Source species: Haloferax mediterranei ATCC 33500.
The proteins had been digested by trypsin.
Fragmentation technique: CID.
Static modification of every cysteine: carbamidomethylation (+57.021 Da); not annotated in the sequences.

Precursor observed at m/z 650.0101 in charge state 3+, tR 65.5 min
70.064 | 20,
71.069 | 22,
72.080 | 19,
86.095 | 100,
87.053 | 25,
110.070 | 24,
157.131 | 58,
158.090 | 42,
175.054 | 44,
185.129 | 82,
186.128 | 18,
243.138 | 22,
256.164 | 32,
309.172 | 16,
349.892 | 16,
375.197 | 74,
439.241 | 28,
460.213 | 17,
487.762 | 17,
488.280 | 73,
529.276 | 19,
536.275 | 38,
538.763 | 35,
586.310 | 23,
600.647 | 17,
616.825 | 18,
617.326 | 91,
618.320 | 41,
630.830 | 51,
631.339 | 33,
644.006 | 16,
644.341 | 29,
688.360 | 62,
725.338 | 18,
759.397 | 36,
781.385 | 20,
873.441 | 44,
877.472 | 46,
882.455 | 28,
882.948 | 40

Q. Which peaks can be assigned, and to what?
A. y3 +AER = 375.197 | y4 +L = 488.280 | y5 +E = 617.326 | y6 +A = 688.360 | y7 +A = 759.397 | y8 +N = 873.441 | y10(2+) +PT = 536.275 | y16(2+) = 882.455 | b2 +AL = 185.129 | b3 +A = 256.164 | b8 = 877.472 | b8(2+) = 439.241 | b9(2+) +P = 487.762 | b12(2+) +TNA = 630.830 | y1-NH3 = 158.090 | y13-NH3(2+) = 725.338 | y14-H2O(2+) = 781.385 | b11-H2O(2+) = 586.310 | a2 = 157.131 | precursor-H2O(3+) = 644.006 | precursor-NH3(3+) = 644.341 | imm(P) = 70.064 | imm(L/I) = 86.095 | imm(H) = 110.070

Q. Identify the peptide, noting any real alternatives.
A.
* ALALLHEEPTNAAELAER	0.99

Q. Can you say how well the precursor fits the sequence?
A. That is an error of +1.2 ppm, since the calculated m/z is 650.0093.

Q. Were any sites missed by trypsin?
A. Zero missed sites.

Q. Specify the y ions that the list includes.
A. y3, y4, y5, y6, y7, y8, y10 and y16.